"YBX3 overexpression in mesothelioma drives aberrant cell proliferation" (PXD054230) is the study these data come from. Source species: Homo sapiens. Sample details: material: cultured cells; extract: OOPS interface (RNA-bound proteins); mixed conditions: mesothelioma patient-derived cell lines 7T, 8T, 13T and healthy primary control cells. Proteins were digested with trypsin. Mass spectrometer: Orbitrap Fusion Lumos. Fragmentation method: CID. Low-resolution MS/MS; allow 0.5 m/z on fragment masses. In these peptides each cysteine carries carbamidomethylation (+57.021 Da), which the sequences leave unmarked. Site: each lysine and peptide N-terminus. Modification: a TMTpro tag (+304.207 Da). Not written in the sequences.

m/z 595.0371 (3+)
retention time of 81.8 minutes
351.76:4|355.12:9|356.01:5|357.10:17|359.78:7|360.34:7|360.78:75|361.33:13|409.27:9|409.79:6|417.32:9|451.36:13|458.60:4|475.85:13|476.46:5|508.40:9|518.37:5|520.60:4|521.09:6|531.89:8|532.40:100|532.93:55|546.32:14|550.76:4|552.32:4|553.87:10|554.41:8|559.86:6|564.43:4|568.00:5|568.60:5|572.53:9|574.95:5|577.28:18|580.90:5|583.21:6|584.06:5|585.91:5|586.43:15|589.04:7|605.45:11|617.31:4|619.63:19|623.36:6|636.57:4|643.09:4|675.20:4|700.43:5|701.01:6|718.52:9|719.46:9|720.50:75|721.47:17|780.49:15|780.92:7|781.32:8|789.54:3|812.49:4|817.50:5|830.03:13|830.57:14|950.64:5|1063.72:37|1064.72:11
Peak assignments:
451.36 → y(1) +K
508.40 → y(2) +G
623.36 → y(3) +D
720.50 → y(4) +P
360.78 → y(4)²⁺
417.32 → y(5)²⁺ +L
619.63 → y(9)²⁺
546.32 → b(2) +LQ
950.64 → b(6)
475.85 → b(6)²⁺
1063.72 → b(7) +L
532.40 → b(7)²⁺
580.90 → b(8)²⁺ +P
605.45 → y(3)-H2O
518.37 → a(2)
721.47 → y(4) isotope
1064.72 → b(7) isotope
Best candidate: LQPPPLLPDGK
Confidence in the match: 99%
Calculated mass: 1782.0901 Da
Mass error: -0.3 ppm
Matched intensity: 52%
Organism: Homo sapiens
Residues the ladder does not order: L1-Q2, P3-L6